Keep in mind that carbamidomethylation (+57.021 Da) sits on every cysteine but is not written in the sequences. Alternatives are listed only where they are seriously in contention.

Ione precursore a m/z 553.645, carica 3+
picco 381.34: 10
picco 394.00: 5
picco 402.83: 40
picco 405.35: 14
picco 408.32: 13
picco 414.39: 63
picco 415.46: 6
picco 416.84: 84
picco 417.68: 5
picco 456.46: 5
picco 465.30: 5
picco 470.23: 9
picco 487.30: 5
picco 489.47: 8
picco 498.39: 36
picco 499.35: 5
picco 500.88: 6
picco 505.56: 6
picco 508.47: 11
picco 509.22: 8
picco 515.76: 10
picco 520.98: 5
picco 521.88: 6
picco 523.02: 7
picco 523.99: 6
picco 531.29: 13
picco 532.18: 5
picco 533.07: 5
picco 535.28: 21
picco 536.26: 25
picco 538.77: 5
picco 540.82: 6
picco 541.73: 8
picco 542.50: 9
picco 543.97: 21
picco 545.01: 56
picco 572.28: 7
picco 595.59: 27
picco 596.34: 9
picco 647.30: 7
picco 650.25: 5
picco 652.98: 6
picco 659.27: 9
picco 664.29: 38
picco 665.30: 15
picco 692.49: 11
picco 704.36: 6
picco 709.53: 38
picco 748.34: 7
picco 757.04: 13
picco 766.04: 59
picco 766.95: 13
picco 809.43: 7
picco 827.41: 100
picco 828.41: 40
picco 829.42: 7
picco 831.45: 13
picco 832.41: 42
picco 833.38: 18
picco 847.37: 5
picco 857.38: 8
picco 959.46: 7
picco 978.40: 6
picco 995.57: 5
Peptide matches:
1. KLLDGHPAPASPAKEK (prob. 99%)
Modified residues: none; Intensity explained: 63%; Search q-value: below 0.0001; Observed mass: 1657.913 Da
Peak annotations: [(827.41, "y8"), (416.84, "b8(2+)"), (414.39, "y8(2+)"), (766.04, "y15(2+)"), (832.41, "b8"), (828.41, "y8 13C"), (709.53, "y14(2+)"), (664.29, "b6"), (498.39, "y10(2+)"), (595.59, "y12(2+)"), (535.28, "b11-H2O(2+)"), (833.38, "b8 13C"), (665.30, "b6 13C"), (405.35, "y8-H2O(2+)"), (757.04, "b15(2+) or y15-H2O(2+)"), (692.49, "b14(2+)"), (381.34, "b7(2+)"), (470.23, "b4"), (659.27, "y6"), (647.30, "b6-NH3"), (572.28, "y5"), (500.88, "b10(2+)"), (652.98, "y13(2+)"), (995.57, "y10"), (465.30, "b9(2+)")]

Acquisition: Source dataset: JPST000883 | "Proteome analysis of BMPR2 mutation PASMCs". The sample was prepared from Mus musculus. Sample conditions: material: pulmonary artery smooth muscle cells; genotype: BMPR2 mutant, PERK conditional knockout; treatment: hypoxia. Proteolysis was carried out with trypsin. Instrument for these spectra: Orbitrap Fusion ETD. Fragments were measured at unit resolution, so match them within 0.5 m/z.